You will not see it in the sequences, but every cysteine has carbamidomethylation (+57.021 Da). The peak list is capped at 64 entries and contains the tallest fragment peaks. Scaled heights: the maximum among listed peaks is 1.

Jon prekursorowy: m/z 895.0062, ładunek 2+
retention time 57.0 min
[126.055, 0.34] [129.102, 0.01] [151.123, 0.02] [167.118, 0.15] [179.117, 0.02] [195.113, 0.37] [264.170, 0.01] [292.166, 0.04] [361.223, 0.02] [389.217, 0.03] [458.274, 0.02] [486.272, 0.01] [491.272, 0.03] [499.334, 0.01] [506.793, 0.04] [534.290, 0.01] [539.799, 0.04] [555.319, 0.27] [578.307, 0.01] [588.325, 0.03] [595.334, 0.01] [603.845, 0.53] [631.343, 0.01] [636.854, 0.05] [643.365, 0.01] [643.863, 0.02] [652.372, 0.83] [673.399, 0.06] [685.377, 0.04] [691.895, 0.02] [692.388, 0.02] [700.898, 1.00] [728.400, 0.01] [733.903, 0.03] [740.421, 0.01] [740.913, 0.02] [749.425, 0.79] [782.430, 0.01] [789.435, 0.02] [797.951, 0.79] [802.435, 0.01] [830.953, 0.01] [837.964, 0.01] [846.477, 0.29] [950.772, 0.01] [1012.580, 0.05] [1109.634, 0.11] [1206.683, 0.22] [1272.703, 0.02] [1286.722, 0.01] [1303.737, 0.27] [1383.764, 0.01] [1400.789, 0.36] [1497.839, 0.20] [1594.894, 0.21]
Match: PPPPPPPPPLESSPRVK - almost certain
Calculated mass: 1787.9934 Da; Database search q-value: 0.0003; Precursor neutral mass: 1787.998 Da; Residues the ladder does not order: P9-L10, P14-K17
Identified fragments: y1-H2O at 129.102, a2 at 167.118, b2 at 195.113, a3 at 264.170, b3 at 292.166, a4 at 361.223, b4 at 389.217, a5 at 458.274, b5 at 486.272, y4 at 499.334, y9²⁺ at 506.793, int PPPLE at 534.290, y10²⁺ at 555.319, y11-NH3²⁺ at 595.334, y11²⁺ at 603.845, int PPPPLE at 631.343, y12-H2O²⁺ at 643.365, y12-NH3²⁺ at 643.863, y12²⁺ at 652.372, y6 at 673.399, y13-H2O²⁺ at 691.895, y13-NH3²⁺ at 692.388, y13²⁺ at 700.898, y14-H2O²⁺ at 740.421, y14-NH3²⁺ at 740.913, y14²⁺ at 749.425, y15-NH3²⁺ at 789.435, y15²⁺ at 797.951, y7 at 802.435, y16-NH3²⁺ at 837.964, y16²⁺ at 846.477, y9 at 1012.580, y10 at 1109.634, y11 at 1206.683, y12 at 1303.737, y13-NH3 at 1383.764, y13 at 1400.789, y14 at 1497.839, y15 at 1594.894

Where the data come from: The sample was digested using trypsin. MS2 spectra: HCD, acquired on Orbitrap Exploris 480.